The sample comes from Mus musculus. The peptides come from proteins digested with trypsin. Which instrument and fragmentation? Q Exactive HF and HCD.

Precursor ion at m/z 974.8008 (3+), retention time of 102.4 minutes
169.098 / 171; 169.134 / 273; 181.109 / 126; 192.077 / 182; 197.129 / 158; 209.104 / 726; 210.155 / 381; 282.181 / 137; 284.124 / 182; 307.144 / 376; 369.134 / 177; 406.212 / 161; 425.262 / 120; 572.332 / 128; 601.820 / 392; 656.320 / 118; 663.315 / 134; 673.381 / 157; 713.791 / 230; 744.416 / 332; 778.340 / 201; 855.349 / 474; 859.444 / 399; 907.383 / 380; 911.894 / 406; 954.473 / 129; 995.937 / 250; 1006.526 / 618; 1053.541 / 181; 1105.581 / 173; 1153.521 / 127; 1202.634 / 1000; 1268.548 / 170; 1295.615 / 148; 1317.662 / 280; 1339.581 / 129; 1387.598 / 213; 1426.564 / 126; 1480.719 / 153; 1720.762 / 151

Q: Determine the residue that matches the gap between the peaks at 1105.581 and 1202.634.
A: They sit 97.053 apart, and that matches proline (P) (residue mass 97.053).

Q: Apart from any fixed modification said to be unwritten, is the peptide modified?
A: No modification to report.

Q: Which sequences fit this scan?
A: GLYPESHGIVGNSMYDPVFDATFHLR
Match probability: 0.99
Alternative assignments: none close

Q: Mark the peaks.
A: 425.26 [y3], 572.33 [y4], 673.38 [y5], 744.42 [y6], 859.44 [y7], 1105.58 [y9], 1202.63 [y10], 601.82 [y10 2+], 1317.66 [y11], 1480.72 [y12], 954.47 [b9], 1053.54 [b10], 656.32 [b13 2+], 1720.76 [b16], 169.13 [int(PV-CO)], 197.13 [int(PV)]

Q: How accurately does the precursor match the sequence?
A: The m/z calculates to 974.8008, so the error is 0.0 ppm.

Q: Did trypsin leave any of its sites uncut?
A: Count: 0.

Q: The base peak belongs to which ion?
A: The peak at m/z 1202.634 is y10: the last 10 residues (PVFDATFHLR), charge 1+.

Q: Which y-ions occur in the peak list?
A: y3, y4, y5, y6, y7, y9, y10, y11 and y12.